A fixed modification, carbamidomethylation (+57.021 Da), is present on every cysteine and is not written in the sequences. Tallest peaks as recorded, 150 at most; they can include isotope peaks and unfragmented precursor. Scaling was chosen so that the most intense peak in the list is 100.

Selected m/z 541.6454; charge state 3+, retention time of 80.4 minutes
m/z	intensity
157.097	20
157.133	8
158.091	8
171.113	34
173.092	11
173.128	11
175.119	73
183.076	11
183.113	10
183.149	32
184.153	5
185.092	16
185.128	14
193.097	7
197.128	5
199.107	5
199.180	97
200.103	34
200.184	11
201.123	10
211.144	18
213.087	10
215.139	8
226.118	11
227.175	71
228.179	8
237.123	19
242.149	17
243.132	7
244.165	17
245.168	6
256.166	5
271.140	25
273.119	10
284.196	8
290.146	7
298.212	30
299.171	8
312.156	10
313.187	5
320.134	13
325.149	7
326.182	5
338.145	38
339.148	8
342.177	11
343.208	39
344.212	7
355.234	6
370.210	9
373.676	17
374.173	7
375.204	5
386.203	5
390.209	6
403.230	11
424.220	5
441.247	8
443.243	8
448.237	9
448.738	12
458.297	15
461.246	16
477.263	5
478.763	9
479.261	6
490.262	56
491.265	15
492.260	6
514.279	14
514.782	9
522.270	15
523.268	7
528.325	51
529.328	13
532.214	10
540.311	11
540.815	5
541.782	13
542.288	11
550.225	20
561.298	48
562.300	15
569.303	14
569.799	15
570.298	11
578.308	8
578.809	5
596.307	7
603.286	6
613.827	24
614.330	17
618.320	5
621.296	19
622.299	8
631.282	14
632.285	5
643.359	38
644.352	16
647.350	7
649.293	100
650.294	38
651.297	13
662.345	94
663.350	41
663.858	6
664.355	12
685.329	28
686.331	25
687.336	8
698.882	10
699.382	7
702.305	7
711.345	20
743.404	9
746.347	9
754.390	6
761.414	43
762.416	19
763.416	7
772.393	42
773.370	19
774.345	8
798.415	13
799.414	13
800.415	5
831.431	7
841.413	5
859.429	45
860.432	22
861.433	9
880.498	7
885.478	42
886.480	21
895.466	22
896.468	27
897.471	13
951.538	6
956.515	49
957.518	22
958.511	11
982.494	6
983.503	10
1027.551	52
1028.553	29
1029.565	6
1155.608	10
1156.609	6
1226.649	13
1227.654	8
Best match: LLAVAQAALEDGKPAR, confident
Mods: none
Chemical formula: C71H123N21O22
Precursor mass error: -0.5 ppm
Intensity explained: 37%
Bonds covered: 11 of 15
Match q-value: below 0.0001
From protein: Ribosome-binding ATPase YchF (ychF, Q5LV85)
Location: 165-180
Measured neutral mass: 1621.914 Da
Order taken from the database: E10-D11, G12-K13, P14-A15
Annotation: y1 175.12, y3 343.21, y5 528.33, y7 772.39, y8 885.48, y8++ 443.24, y9 956.52, y9++ 478.76, y10 1027.55, y10++ 514.28, y11 1155.61, y11++ 578.31, y12 1226.65, y12++ 613.83, y14++ 698.88, b2 227.18, b3 298.21, y1-NH3 158.09, y3-NH3 326.18, y7-H2O 754.39, y11-H2O++ 569.30, y11-NH3++ 569.80, a2 199.18, AVA internal 242.15, AAL internal 256.17, AQA internal 271.14, LAV internal 284.20, VAQ internal 299.17, AQAA internal 342.18, LAVA internal 355.23, AVAQ internal 370.21, a2 isotope 200.18, b2 isotope 228.18, y3 isotope 344.21, y9++ isotope 479.26, y10++ isotope 514.78, y5 isotope 529.33, y11-NH3++ isotope 570.30, y11++ isotope 578.81, y12++ isotope 614.33, y14++ isotope 699.38, y8 isotope 886.48, y9 isotope 957.52, y10 isotope 1028.55, y10 2nd isotope 1029.57, y11 isotope 1156.61, y12 isotope 1227.65
Further peaks fit a co-eluting peptide: EAHPDVPIVTASLDR, charge 3, m/z 540.62; its peaks: y2 290.15, b3 338.15, y3 403.23, y4 490.26, b5 550.23, y5 561.30, b6 649.29, y6 662.35, b7 746.35, y7 761.41, b8 859.43

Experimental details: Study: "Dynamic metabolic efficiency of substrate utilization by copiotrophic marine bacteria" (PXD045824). The study's record names Alteromonas macleodii and Ruegeria pomeroyi DSS-3. The sample: strain: DSS-3; material: cells; medium: acetate. The peptides come from proteins digested with trypsin. Measurements were performed with Orbitrap Fusion as the instrument.